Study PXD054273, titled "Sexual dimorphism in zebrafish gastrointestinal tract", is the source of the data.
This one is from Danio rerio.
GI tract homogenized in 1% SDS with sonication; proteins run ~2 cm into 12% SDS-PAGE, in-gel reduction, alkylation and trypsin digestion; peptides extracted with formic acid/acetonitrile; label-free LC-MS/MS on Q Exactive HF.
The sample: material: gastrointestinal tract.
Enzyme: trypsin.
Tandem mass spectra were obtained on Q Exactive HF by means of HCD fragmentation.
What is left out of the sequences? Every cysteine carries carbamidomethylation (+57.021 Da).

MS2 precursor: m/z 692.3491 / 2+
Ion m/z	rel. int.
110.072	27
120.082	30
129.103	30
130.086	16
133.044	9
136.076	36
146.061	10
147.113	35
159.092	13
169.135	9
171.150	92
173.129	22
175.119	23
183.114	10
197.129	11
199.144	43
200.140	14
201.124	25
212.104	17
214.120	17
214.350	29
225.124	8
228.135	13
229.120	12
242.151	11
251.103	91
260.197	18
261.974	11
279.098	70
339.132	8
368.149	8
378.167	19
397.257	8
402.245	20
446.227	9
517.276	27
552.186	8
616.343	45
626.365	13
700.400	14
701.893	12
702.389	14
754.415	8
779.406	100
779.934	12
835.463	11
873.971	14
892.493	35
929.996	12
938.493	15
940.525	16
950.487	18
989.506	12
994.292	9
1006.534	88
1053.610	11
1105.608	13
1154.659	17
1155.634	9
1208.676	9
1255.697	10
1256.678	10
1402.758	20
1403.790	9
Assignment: DYVNLYVDNIR
Probability: 0.99
Modifications: none
Bond coverage: 8 of 10
Species: Danio rerio
Precursor neutral mass: 1382.684 Da
Labelled peaks: 136.076 immonium Y; 175.119 y1; 200.140 int NL-CO; 214.120 int VN; 228.135 int NL; 251.103 a2; 279.098 b2; 378.167 b3; 402.245 y3; 517.276 y4; 616.343 y5; 779.406 y6; 892.493 y7; 989.506 y8-NH3; 1006.534 y8; 1105.608 y9